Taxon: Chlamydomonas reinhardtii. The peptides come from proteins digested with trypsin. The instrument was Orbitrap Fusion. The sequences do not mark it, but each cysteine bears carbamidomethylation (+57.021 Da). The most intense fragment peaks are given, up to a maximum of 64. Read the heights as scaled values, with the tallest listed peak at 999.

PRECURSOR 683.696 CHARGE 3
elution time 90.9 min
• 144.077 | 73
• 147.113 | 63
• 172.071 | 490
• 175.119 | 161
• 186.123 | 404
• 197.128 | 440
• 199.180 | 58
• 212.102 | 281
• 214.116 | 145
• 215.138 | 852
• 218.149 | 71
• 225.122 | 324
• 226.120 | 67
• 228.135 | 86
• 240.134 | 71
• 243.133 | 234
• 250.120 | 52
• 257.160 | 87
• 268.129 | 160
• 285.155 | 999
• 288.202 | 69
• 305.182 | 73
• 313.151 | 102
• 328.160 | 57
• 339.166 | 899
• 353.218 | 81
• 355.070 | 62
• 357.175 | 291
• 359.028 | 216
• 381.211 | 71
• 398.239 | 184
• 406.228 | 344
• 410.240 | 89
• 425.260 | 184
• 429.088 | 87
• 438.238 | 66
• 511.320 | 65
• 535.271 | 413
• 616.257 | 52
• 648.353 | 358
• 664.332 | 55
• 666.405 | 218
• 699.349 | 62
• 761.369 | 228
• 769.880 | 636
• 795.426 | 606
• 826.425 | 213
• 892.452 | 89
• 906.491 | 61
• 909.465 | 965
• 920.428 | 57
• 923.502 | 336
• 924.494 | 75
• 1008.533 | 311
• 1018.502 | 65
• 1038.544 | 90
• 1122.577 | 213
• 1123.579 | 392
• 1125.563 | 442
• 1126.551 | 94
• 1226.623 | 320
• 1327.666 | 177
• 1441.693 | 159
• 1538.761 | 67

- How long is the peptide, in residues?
  18 amino acid residues.

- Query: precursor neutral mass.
  The value is 2048.066 Da, the product of (m/z − 1.00728) and 3.

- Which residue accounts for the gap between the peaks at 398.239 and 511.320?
  A difference of 113.081 is observed; it matches leucine or isoleucine (L/I), residue mass 113.084.

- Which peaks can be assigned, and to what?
  175.119 = y1, 288.202 = y2, 425.260 = y3, 666.405 = y5, 923.502 = y7, 1125.563 = y9, 1226.623 = y10, 1327.666 = y11, 664.332 = y11(2+), 1441.693 = y12, 1538.761 = y13, 769.880 = y13(2+), 826.425 = y14(2+), 172.071 = b2, 285.155 = b3, 398.239 = b4, 511.320 = b5, 761.369 = y13-17(2+), 268.129 = b3-17, 381.211 = b4-17, 144.077 = a2, 257.160 = a3, 313.151 = int. PNT, 616.257 = int. PNTTSD

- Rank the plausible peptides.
  NGLLLPNTTSDQELQHIR (secure)
Likely co-fragmented peptide: ELNVNFIETSAK/2 at m/z 682.86, with 147.113 = y1, 218.149 = y2, 243.133 = b2, 305.182 = y3, 357.175 = b3, 406.228 = y4, 535.271 = y5, 648.353 = y6, 795.426 = y7, 909.465 = y8, 1008.533 = y9, 1122.577 = y10